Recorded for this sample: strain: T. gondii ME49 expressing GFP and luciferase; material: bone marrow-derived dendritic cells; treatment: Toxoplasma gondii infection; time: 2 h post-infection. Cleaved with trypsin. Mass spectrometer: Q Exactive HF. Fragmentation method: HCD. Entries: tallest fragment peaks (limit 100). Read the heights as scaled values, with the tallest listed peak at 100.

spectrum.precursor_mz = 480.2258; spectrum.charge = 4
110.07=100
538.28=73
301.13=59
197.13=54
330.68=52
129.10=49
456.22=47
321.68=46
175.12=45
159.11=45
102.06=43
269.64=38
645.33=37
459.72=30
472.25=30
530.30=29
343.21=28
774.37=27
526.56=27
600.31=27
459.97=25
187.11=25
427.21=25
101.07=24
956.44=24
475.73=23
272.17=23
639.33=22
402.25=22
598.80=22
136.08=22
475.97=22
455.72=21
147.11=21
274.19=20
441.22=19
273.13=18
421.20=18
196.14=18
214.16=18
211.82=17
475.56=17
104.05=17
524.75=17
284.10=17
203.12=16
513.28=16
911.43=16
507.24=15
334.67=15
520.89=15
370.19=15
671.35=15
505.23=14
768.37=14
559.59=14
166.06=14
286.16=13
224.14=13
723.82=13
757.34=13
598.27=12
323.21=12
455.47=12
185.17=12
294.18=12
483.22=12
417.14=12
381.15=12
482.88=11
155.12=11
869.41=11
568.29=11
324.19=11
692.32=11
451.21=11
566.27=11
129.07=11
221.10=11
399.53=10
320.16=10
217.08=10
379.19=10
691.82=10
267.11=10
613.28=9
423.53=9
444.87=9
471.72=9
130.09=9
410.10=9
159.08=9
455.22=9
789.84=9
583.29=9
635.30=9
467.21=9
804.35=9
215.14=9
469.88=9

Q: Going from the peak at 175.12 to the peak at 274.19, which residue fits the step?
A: The residue matching the gap of 99.07 is valine (V), residue mass 99.07.

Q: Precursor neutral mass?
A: Taking the proton mass 1.00728 off the m/z and then multiplying by 4 gives 1916.874 Da.

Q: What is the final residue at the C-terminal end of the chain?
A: R = arginine.

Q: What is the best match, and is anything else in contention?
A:
* QLVMNHM(+15.99)HHEDQQVR (99%)

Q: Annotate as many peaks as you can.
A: 110.07 [immonium H], 456.22 [y7^2], 175.12 [y1], 102.06 [immonium E], 645.33 [y5], 530.30 [y4], 774.37 [y6], 526.56 [y12^3], 101.07 [a1], 475.73 [parent-H2O^4], 402.25 [y3], 475.97 [parent-H2O^4 iso1], 274.19 [y2], 214.16 [a2], 104.05 [immonium M], 524.75 [y8^2], 513.28 [y4-NH3], 911.43 [y7], 559.59 [y13^3], 224.14 [b2-H2O], 723.82 [y11^2], 757.34 [y6-NH3], 598.27 [y9^2], 323.21 [b3-H2O], 483.22 [y11^3 iso1], 482.88 [y11^3], 568.29 [b5-H2O], 324.19 [b3-NH3], 692.32 [y11-CH4SO^2 iso1], 566.27 [y9-CH4SO^2], 691.82 [y11-CH4SO^2], 444.87 [y10^3]

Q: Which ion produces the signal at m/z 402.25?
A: The peak at m/z 402.25 is the ion y3, which here means the last 3 residues (QVR), charge 1+.

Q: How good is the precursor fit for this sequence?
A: theoretical_mz=480.2256; error=+0.4 ppm.